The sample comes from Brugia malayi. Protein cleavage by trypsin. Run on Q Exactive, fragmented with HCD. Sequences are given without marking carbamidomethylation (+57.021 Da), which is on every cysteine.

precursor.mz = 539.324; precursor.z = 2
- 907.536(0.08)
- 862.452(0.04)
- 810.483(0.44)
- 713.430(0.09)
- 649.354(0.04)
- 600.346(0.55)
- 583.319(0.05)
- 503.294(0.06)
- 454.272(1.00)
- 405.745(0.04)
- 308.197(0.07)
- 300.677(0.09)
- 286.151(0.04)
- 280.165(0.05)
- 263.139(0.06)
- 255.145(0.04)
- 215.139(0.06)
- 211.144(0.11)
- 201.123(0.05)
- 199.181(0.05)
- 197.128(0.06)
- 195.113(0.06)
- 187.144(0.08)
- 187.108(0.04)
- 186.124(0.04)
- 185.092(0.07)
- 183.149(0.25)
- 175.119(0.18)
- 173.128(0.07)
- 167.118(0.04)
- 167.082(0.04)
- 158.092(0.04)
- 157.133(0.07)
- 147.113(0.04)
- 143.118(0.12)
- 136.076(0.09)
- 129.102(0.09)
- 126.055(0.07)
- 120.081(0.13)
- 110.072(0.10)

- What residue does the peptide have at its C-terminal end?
  Arginine [R].

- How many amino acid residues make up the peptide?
  10 residues.

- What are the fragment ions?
  143.118,a2
158.092,y1-17
167.082,int(PS-18)
167.118,int(PP-28)
173.128,int(SL-28)
175.119,y1
183.149,int(LP-28)
185.092,int(PS)
195.113,int(PP)
201.123,int(SL)
211.144,int(LP)
286.151,y2-17
300.677,y5^2
308.197,int(LPP)
405.745,y7^2
454.272,y8^2
503.294,y4
583.319,y5-17
600.346,y5
713.430,y6
810.483,y7
907.536,y8

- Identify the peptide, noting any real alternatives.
  GLPPLPSLQR (secure, 99%)